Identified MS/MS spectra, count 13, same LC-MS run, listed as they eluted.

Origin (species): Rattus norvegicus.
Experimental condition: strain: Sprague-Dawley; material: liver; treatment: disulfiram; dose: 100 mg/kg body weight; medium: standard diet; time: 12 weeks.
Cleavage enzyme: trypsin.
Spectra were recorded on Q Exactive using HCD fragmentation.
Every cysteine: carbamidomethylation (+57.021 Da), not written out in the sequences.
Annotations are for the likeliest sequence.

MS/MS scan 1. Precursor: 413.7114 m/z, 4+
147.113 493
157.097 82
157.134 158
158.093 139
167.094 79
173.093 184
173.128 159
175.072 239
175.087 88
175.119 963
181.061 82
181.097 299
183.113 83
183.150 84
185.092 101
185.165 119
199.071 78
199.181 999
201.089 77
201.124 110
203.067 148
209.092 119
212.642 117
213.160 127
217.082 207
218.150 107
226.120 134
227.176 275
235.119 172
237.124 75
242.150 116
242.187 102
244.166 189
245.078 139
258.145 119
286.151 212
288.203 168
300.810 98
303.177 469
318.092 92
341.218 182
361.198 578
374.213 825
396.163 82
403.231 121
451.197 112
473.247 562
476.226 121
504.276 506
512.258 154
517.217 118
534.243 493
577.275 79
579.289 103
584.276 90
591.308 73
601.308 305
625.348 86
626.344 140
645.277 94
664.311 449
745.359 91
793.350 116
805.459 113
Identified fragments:
m/z 175.119: y1
m/z 303.177: y2
m/z 374.213: y3
m/z 534.243: y4
m/z 227.176: b2
m/z 805.459: b7
m/z 403.231: b7^2+
m/z 158.093: y1-17
m/z 286.151: y2-17
m/z 517.217: y4-17
m/z 645.277: y5-18
m/z 218.150: b4-17^2+
m/z 199.181: a2
Call: LLKPHESPSECAQR
How sure: 90%
Formula: C69H114N22O23S | Precursor error: +1.0 ppm | Order not fixed by the main ion series: K3-S7, P8-E10

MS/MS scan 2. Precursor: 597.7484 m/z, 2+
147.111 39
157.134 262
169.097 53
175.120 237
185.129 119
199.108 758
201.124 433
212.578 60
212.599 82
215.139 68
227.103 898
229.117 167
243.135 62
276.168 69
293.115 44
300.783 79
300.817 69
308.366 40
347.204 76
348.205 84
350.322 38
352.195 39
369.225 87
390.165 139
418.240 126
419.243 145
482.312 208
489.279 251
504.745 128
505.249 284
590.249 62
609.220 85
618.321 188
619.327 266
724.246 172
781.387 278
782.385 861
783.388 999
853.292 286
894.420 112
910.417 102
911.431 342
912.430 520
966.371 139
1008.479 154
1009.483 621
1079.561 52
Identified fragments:
m/z 175.120: y1
m/z 609.220: y4
m/z 724.246: y5
m/z 853.292: y6
m/z 966.371: y7
m/z 229.117: b2
m/z 201.124: a2
Call: DLLEDCCNR
How sure: 90%
Formula: C45H75N15O19S2 | Precursor error: +1.5 ppm | Order not fixed by the main ion series: D1-L2, C6-N8
Probable co-eluting peptide: LAPEYEAAATR (2+, m/z 596.31): b2 185.129, y2 276.168, y3 347.204, y4 418.240, y5 489.279, y6 618.321, y8 910.417

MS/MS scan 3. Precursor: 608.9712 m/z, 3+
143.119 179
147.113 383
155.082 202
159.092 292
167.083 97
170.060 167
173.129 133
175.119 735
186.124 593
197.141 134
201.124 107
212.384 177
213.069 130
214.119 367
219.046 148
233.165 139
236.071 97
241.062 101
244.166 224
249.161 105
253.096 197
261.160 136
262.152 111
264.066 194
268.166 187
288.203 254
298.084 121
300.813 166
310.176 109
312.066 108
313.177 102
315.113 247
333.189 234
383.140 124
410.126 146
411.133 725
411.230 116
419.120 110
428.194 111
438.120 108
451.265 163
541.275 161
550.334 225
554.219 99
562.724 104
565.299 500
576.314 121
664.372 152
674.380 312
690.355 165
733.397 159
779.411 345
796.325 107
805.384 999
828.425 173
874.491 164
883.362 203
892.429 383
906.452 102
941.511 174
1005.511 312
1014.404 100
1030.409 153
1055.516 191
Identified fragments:
m/z 147.113: y1
m/z 310.176: y2
m/z 411.230: y3
m/z 565.299: y5
m/z 1055.516: y9
m/z 315.113: b3
m/z 428.194: b4
m/z 541.275: b5
m/z 690.355: y12-18^2+
Call: CPGLLTQSQM[Oxidation]KPGTYK
How sure: 90%
Formula: C78H129N21O25S2 | Precursor error: +0.4 ppm | Order not fixed by the main ion series: C1-G3, T6-Q7, S8-K11, P12-G13

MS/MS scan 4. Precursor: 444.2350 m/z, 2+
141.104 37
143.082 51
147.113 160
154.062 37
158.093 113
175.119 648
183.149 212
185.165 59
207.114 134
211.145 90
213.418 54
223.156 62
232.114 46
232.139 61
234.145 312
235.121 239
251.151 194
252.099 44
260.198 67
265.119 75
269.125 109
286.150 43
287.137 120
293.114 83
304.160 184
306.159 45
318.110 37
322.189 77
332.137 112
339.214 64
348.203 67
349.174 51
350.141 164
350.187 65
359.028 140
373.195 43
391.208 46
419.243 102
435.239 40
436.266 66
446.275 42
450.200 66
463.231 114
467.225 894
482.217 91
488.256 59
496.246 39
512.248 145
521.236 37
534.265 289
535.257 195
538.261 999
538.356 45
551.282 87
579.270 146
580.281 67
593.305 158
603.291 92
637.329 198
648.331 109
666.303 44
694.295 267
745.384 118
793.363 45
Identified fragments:
m/z 147.113: y1
m/z 234.145: y2
m/z 349.174: y3
m/z 535.257: y4
m/z 648.331: y5
m/z 745.384: y6
m/z 373.195: y6^2+
m/z 143.082: b2
Call: AAPLWDSK
How sure: 90%
Formula: C41H62N10O12 | Precursor error: +0.7 ppm | Order not fixed by the main ion series: none
Probable co-eluting peptide: DPHLACVAYER (3+, m/z 444.21): y1 175.119, y2 304.160, b4 463.231, y3 467.225, b5 534.265, y4 538.261, y5 637.329, b6 694.295, b7 793.363

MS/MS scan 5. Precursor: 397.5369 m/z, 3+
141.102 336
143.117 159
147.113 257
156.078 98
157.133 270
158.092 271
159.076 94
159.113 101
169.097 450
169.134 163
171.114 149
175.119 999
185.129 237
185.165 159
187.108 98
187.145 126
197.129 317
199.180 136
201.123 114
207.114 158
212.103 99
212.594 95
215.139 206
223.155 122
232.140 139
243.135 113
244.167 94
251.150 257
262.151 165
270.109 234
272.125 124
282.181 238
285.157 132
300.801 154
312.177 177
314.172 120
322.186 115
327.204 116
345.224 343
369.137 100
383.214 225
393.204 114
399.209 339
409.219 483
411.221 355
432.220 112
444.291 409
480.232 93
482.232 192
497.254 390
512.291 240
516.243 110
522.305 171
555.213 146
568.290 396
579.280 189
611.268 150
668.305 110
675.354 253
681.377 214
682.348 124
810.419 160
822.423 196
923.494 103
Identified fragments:
m/z 175.119: y1
m/z 232.140: y2
m/z 482.232: y4
m/z 579.280: y5
m/z 822.423: y7
m/z 272.125: b3
m/z 480.232: b9^2+
m/z 158.092: y1-17
m/z 187.108: a2
Call: VDGPRSPSYGR
How sure: 95%
Formula: C50H79N17O17 | Precursor error: +4.1 ppm | Order not fixed by the main ion series: V1-G3, R5-S6, S8-Y9

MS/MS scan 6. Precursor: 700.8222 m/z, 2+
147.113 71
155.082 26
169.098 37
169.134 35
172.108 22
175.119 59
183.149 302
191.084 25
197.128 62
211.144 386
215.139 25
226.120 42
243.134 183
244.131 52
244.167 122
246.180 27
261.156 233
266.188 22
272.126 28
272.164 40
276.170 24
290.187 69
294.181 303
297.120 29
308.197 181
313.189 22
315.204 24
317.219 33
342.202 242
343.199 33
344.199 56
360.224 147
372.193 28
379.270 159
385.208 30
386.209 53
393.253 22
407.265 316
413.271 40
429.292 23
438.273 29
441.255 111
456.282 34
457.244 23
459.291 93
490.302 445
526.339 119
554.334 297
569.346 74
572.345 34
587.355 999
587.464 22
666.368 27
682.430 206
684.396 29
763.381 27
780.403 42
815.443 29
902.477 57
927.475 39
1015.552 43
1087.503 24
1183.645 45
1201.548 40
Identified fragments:
m/z 175.119: y1
m/z 666.368: y5
m/z 780.403: y6
m/z 927.475: y7
m/z 1087.503: y8
m/z 1201.548: y9
m/z 763.381: y6-17
m/z 297.120: b3-17
m/z 172.108: a2
Call: QANCFNTNYLR
How sure: 90%
Formula: C59H89N19O19S | Precursor error: -0.3 ppm | Order not fixed by the main ion series: Q1-A2, T7-L10

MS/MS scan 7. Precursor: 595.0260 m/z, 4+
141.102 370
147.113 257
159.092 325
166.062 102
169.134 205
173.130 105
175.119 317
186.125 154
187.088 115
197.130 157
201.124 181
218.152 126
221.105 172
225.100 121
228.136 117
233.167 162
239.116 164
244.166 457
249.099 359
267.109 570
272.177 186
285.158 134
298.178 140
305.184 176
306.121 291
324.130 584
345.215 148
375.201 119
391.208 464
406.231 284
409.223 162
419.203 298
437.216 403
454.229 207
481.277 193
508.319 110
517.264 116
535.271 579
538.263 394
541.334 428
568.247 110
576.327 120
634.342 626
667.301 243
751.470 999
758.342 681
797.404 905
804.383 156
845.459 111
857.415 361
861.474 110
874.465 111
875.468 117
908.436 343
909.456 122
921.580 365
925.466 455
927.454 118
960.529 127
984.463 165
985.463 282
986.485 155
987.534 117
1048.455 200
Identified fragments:
m/z 175.119: y1
m/z 375.201: y3
m/z 538.263: y4
m/z 667.301: y5
m/z 1048.455: y8
m/z 568.247: y9^2+
m/z 272.177: a2
m/z 159.092: W immonium
Call: LWHTSSVFFHSPM[Oxidation]HEYAER
How sure: 90%
Formula: C109H149N29O30S | Precursor error: +0.1 ppm | Order not fixed by the main ion series: L1-H10, P12-H14, A17-E18
Probable co-eluting peptide: GKAEEWGVQYVETSAK (3+, m/z 594.63): y1 147.113, b2 186.125, y2 218.152, y3 305.184, y4 406.231, y5 535.271, y6 634.342, y7 797.404, b8 857.415, y8 925.466

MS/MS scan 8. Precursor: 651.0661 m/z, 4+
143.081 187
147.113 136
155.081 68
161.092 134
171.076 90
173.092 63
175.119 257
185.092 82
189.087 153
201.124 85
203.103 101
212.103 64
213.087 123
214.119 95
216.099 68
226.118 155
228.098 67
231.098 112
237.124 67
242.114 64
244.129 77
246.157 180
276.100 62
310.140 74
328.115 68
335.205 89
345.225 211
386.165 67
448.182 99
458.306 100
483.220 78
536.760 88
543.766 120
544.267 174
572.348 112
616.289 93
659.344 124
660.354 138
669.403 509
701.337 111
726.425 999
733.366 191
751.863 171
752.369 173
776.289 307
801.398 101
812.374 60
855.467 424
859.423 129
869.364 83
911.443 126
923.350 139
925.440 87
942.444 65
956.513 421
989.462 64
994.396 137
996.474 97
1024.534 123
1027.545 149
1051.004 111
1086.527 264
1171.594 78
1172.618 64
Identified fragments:
m/z 147.113: y1
m/z 616.289: y5
m/z 859.423: y7
m/z 996.474: y8
m/z 701.337: y11^2+
m/z 751.863: y12^2+
m/z 801.398: y13^2+
m/z 1051.004: y18^2+
m/z 733.366: y19^3+
m/z 189.087: b2
m/z 244.129: y2-18
m/z 171.076: b2-18
m/z 228.098: b3-18
m/z 386.165: b5-18
m/z 483.220: b6-18
m/z 869.364: b10-18
m/z 161.092: a2
m/z 216.099: int. TGG
m/z 310.140: int. PPD
m/z 752.369: y12^2+ isotope
Call: STGGTPPDSSLVTYELHSRPEQDK
How sure: 90%
Formula: C110H173N31O42 | Precursor error: -0.1 ppm | Order not fixed by the main ion series: S1-T2, G3-T5, P7-L11, Y14-L16, S18-R19, P20-D23

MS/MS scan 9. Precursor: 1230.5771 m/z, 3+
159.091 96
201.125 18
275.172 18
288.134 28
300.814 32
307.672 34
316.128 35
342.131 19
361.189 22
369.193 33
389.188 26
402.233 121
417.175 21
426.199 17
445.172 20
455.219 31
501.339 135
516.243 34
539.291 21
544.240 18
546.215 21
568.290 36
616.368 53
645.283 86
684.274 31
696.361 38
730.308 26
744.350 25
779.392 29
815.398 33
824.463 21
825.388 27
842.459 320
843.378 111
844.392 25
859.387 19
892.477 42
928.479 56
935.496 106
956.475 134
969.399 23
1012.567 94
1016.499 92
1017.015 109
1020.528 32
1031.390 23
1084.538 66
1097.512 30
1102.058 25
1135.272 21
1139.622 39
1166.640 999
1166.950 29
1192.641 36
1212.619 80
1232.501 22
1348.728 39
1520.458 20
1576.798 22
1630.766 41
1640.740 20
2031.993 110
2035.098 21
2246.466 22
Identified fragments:
m/z 402.233: y4
m/z 539.291: y5
m/z 935.496: y9
m/z 1192.641: y11
m/z 1348.728: y13
m/z 2031.993: y19
m/z 1016.499: y19^2+
m/z 201.125: b2
m/z 516.243: b4
m/z 645.283: b5
m/z 744.350: b6
m/z 859.387: b7
m/z 369.193: b3-18
m/z 1640.740: b15-18
m/z 417.175: int. TWE
m/z 426.199: int. PAQE
m/z 445.172: int. WEE
m/z 544.240: int. WEEV
m/z 546.215: int. TWEE
m/z 159.091: W immonium
Call: VTWEEVDENEGEAAVPAQEEEGVEKPAEVHPTGK
How sure: 90%
Formula: C158H241N41O61 | Precursor error: +2.1 ppm | Order not fixed by the main ion series: V1-T2, W3-E4, E8-V15, P16-E21, G22-V23, E24-K25, P26-V29, P31-K34

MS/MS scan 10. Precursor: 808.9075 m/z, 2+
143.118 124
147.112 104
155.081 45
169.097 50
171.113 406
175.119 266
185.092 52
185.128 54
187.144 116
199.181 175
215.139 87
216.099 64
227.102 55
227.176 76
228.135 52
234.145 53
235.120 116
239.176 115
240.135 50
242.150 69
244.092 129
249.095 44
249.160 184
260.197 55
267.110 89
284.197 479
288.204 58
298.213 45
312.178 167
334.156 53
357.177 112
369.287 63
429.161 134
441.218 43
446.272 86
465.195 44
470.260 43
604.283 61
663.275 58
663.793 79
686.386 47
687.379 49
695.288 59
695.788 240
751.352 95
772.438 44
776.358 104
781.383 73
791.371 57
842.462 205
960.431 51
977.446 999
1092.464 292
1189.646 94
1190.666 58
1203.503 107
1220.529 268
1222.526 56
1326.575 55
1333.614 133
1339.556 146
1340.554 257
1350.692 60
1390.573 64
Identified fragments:
m/z 175.119: y1
m/z 312.178: y2
m/z 441.218: y3
m/z 604.283: y4
m/z 751.352: y5
m/z 977.446: y7
m/z 1092.464: y8
m/z 1220.529: y9
m/z 1333.614: y10
m/z 171.113: b2
m/z 284.197: b3
m/z 1203.503: y9-17
m/z 143.118: a2
m/z 185.128: int. AL
m/z 199.181: int. LL-28
m/z 216.099: int. QD-28
m/z 227.102: int. PE
m/z 227.176: int. LL
m/z 242.150: int. LQ
m/z 244.092: int. QD
m/z 267.110: int. EH
m/z 298.213: int. ALL
m/z 357.177: int. LQD
m/z 470.260: int. LLQD
Call: VALLQDPEFYEHR
How sure: 99%
Formula: C74H109N19O22 | Precursor error: +0.6 ppm | Order not fixed by the main ion series: V1-A2, P7-E8

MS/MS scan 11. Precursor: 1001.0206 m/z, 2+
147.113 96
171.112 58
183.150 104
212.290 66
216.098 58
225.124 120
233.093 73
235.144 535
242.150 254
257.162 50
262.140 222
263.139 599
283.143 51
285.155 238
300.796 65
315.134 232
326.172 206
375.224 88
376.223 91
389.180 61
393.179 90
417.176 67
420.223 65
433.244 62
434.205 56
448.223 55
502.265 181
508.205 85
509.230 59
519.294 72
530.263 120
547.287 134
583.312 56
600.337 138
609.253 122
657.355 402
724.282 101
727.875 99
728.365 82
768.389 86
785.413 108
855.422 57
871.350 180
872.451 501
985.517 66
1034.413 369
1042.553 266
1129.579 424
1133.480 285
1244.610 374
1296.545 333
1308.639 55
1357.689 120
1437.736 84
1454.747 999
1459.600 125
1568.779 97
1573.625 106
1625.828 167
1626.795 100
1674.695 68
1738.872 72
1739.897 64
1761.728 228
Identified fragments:
m/z 147.113: y1
m/z 262.140: y2
m/z 375.224: y3
m/z 600.337: y5
m/z 657.355: y6
m/z 785.413: y7
m/z 1042.553: y10
m/z 1244.610: y12
m/z 1357.689: y13
m/z 1454.747: y14
m/z 727.875: y14^2+
m/z 1568.779: y15
m/z 1625.828: y16
m/z 263.139: b2
m/z 376.223: b3
m/z 433.244: b4
m/z 547.287: b5
m/z 872.451: b8
m/z 1129.579: b11
m/z 1626.795: b16
m/z 1739.897: b17
m/z 583.312: y5-17
m/z 768.389: y7-17
m/z 1437.736: y14-17
m/z 530.263: b5-17
m/z 855.422: b8-17
m/z 235.144: a2
m/z 519.294: a5
m/z 171.112: int. LG
m/z 216.098: int. SQ
m/z 285.155: int. LGN
m/z 326.172: int. PLD
Call: YVLGNPLDSGISQGPQIDK
How sure: 99%
Formula: C88H141N23O30 | Precursor error: +2.6 ppm | Order not fixed by the main ion series: Y1-V2, G10-I11, P15-Q16
Probable co-eluting peptide: LQSTNYYVYFDTDMDK (2+, m/z 1001.94): b2 242.150, y3 393.179, y4 508.205, y5 609.253, y6 724.282, y7 871.350, y8 1034.413, y9 1133.480, y10 1296.545, y11 1459.600, y13 1674.695, y14 1761.728

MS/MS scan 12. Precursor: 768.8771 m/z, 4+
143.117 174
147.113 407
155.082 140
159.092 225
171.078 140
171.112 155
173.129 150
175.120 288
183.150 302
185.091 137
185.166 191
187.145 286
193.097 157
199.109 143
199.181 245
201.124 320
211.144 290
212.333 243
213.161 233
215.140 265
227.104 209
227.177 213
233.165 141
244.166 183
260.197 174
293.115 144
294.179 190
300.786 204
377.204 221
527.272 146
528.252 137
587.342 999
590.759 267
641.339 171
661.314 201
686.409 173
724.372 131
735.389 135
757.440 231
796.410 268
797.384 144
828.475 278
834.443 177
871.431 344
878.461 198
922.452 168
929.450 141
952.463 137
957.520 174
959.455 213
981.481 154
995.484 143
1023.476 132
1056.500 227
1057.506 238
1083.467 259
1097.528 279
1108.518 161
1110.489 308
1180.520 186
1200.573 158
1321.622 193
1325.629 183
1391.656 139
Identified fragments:
m/z 147.113: y1
m/z 377.204: y3
m/z 587.342: y5
m/z 294.179: y5^2+
m/z 686.409: y6
m/z 757.440: y7
m/z 828.475: y8
m/z 957.520: y9
m/z 528.252: b4
m/z 641.339: b5
m/z 871.431: b7
m/z 1097.528: b9
m/z 159.092: W immonium
Call: YQHVIETPEPGEWELSGYEAAVPITEK
How sure: 90%
Formula: C140H206N32O46 | Precursor error: +0.9 ppm | Order not fixed by the main ion series: Y1-V4, E6-T7, P8-E9, P10-Y18, P23-I24, T25-E26

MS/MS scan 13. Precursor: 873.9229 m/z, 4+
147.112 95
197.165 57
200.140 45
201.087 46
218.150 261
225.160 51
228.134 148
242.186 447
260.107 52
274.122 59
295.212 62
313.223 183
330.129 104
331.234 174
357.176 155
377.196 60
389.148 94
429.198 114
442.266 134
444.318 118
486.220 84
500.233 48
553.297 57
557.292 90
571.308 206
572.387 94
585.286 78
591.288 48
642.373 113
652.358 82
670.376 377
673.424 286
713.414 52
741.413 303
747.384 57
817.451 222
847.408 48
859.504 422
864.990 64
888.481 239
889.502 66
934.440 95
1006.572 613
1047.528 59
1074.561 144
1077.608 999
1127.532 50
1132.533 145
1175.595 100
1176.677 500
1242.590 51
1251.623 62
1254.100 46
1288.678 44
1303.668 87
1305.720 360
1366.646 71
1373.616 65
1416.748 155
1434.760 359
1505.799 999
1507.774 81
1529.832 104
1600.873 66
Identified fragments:
m/z 377.196: y3
m/z 591.288: y5
m/z 847.408: y8
m/z 934.440: y9
m/z 1047.528: y10
m/z 1251.623: y12
m/z 1366.646: y13
m/z 1254.100: y24^2+
m/z 274.122: b2
m/z 389.148: b3
Call: LCDLYALHGVLTNSGDFLHDGFLSGAQVDMAR
How sure: 90%
Formula: C153H234N42O48S2 | Precursor error: +0.7 ppm | Order not fixed by the main ion series: L1-C2, L4-H8, G9-H19, G21-F22, G25-Q27, V28-D29, M30-R32